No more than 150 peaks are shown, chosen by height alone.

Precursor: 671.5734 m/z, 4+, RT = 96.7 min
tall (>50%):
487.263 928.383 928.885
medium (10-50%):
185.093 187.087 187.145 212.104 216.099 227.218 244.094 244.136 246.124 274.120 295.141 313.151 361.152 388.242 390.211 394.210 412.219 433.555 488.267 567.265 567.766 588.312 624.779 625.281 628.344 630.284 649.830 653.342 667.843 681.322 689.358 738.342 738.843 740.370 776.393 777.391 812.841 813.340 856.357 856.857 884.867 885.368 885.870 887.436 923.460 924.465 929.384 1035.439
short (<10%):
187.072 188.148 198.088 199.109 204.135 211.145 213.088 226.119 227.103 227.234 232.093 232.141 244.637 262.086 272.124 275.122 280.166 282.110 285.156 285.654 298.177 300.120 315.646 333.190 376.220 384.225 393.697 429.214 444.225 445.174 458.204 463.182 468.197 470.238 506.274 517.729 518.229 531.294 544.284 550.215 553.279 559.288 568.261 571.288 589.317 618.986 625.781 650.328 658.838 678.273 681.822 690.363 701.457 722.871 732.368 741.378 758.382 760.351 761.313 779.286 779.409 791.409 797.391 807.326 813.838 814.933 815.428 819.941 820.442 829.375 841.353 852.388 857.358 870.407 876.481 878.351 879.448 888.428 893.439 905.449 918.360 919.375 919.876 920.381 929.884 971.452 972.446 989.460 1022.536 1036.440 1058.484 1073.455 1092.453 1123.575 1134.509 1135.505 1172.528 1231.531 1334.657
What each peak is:
internal GGT-H2O: 198.088
internal PGG: 212.104
internal GGT: 216.099
y5^2+: 244.136
y5^2+ 13C: 244.637
a2: 246.124
b2: 274.120
b2 13C: 275.122
internal SPL-H2O: 280.166
internal PDS-H2O: 282.110
y6-H2O^2+: 285.654
internal SPL: 298.177
internal PDS: 300.120
internal TPGG: 313.151
y3: 333.190
b3: 361.152
y4: 390.211
internal PGGTV: 412.219
b4: 458.204
internal PDSY: 463.182
y5-NH3: 470.238
y5: 487.263
y5 13C: 488.267
internal PDSYS: 550.215
b5-H2O: 553.279
internal PGGTVF: 559.288
b5: 571.288
y6: 588.312
y6 13C: 589.317
y14-H2O^2+: 658.838
y14^2+: 667.843
internal PDSYSQ: 678.273
y7: 689.358
y7 13C: 690.363
y8-H2O: 758.382
y8: 776.393
y8 13C: 777.391
b8-H2O: 852.388
b8: 870.407
y9-H2O: 905.449
y9: 923.460
y9 13C: 924.465
y10: 1022.536
y11: 1123.575
b11-NH3: 1231.531
Candidates, best first:
* SWSPLPDSYSQTPGGTVFSTTPGGTR - 0.99
Monoisotopic mass: 2682.2562 Da | Precursor mass error: +3.1 ppm | Intensity explained: 36% | Bond coverage: 15 of 25 | Organism: Danio rerio | Measured neutral mass: 2682.264 Da | Stretches of unproven order: S1-W2, P6-S8, Y9-T12, P13-G15, G24-R26

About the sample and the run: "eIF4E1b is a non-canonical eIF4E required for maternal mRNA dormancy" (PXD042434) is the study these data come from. Derived from Danio rerio. Protease for the digest: trypsin. Fragmentation mode: HCD.